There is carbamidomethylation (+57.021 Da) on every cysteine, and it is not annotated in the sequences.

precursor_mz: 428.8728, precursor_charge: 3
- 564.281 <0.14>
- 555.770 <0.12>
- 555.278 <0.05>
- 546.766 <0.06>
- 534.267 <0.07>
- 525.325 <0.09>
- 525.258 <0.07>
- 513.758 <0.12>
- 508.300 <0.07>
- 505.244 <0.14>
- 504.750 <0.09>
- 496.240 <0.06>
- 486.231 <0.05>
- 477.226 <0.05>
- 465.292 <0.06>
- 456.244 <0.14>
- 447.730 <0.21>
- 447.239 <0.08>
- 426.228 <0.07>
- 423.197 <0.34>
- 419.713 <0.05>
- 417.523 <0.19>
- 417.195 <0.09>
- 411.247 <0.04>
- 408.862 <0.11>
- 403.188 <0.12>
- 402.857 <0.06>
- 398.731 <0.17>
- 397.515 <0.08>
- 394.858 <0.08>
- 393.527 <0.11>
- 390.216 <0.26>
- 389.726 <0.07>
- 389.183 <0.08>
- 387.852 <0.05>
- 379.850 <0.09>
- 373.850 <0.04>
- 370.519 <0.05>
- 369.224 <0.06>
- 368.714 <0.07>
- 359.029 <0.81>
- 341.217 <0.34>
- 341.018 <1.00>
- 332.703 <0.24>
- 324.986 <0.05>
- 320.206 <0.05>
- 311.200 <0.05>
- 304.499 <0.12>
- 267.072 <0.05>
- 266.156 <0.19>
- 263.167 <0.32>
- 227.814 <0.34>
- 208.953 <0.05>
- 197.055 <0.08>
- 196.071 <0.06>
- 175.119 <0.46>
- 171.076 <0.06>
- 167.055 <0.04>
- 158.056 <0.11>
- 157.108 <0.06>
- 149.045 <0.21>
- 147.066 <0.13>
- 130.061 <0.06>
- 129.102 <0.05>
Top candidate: [+43.0058]-NTDDDRPPRR, 99%
Modifications: carbamylation on the N-terminus; Chemical formula: C49H81N21O20; Monoisotopic mass: 1283.5967 Da; Matched intensity: 43%; Measured neutral mass: 1283.597 Da; Stretches of unproven order: P7-R9
Fragment matches:
- 564.281 <0.14> y9++
- 555.770 <0.12> y9-NH3++
- 555.278 <0.05> y9-H2O++
- 546.766 <0.06> ?
- 534.267 <0.07> ?
- 525.325 <0.09> y4
- 525.258 <0.07> ?
- 513.758 <0.12> y8++
- 508.300 <0.07> y4-NH3
- 505.244 <0.14> y8-NH3++
- 504.750 <0.09> y8-H2O++
- 496.240 <0.06> ?
- 486.231 <0.05> ?
- 477.226 <0.05> ?
- 465.292 <0.06> ?
- 456.244 <0.14> y7++
- 447.730 <0.21> y7-NH3++
- 447.239 <0.08> y7-H2O++
- 426.228 <0.07> ?
- 423.197 <0.34> prec-NH3+++
- 419.713 <0.05> ?
- 417.523 <0.19> ?
- 417.195 <0.09> ?
- 411.247 <0.04> y3-NH3
- 408.862 <0.11> ?
- 403.188 <0.12> ?
- 402.857 <0.06> ?
- 398.731 <0.17> y6++
- 397.515 <0.08> ?
- 394.858 <0.08> ?
- 393.527 <0.11> ?
- 390.216 <0.26> y6-NH3++
- 389.726 <0.07> y6-H2O++
- 389.183 <0.08> ?
- 387.852 <0.05> ?
- 379.850 <0.09> ?
- 373.850 <0.04> ?
- 370.519 <0.05> ?
- 369.224 <0.06> ?
- 368.714 <0.07> ?
- 359.029 <0.81> ?
- 341.217 <0.34> y5++
- 341.018 <1.00> ?
- 332.703 <0.24> y5-NH3++
- 324.986 <0.05> ?
- 320.206 <0.05> ?
- 311.200 <0.05> ?
- 304.499 <0.12> y7+++
- 267.072 <0.05> ?
- 266.156 <0.19> ?
- 263.167 <0.32> y4++
- 227.814 <0.34> ?
- 208.953 <0.05> ?
- 197.055 <0.08> ?
- 196.071 <0.06> ?
- 175.119 <0.46> y1
- 171.076 <0.06> ?
- 167.055 <0.04> ?
- 158.056 <0.11> b1
- 157.108 <0.06> y1-H2O
- 149.045 <0.21> ?
- 147.066 <0.13> ?
- 130.061 <0.06> a1
- 129.102 <0.05> ?

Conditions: The sample was obtained from Homo sapiens. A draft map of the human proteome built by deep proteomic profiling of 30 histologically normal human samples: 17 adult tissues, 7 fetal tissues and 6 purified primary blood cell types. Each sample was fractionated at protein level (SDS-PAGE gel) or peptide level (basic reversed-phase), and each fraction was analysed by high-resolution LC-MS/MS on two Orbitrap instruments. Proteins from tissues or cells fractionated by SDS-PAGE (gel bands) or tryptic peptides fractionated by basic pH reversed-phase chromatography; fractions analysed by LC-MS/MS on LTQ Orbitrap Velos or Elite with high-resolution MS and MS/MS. Sample details: clinical group: histologically normal; time: adult; material: monocytes; extract: basic reversed-phase peptide fractionation; method: basic reversed-phase fractionation, LTQ Orbitrap Elite; fraction: 19. Cleaved with trypsin. These are HCD spectra.